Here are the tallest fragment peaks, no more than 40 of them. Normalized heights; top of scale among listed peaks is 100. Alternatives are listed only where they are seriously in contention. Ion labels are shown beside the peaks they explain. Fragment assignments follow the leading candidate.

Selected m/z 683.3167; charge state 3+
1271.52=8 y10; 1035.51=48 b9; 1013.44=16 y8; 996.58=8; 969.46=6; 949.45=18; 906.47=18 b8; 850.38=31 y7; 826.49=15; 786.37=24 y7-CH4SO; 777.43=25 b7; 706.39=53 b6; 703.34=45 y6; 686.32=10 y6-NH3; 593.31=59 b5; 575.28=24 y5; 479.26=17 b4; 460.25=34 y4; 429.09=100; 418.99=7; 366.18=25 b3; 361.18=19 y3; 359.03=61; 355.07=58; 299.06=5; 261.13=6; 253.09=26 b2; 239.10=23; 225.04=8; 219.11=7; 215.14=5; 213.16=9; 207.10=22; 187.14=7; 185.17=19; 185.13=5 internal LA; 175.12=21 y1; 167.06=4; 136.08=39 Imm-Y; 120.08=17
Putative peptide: DHLLNLAEEYM[Oxidation]QDVADR (confidence 99%)
Modified residues: oxidation on M11
Calculated monoisotopic mass: 2046.9317 Da
Precursor mass error: -1.7 ppm
Intensity explained: 58%
Bonds covered: 14 of 16
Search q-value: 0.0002
Residues whose order the peaks leave open: D1-H2, A15-D16

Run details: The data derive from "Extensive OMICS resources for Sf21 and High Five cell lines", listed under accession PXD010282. The study's record names Spodoptera frugiperda and Trichoplusia ni. Sample conditions: strain: High Five; material: cells; extract: tryptic peptides, high pH reversed-phase prefractionated; method: MaxQuant Andromeda peak list, HCD FTMS. Proteins were cut into peptides with trypsin. Where isotope peaks gave a fragment's charge, it was converted to its singly charged m/z.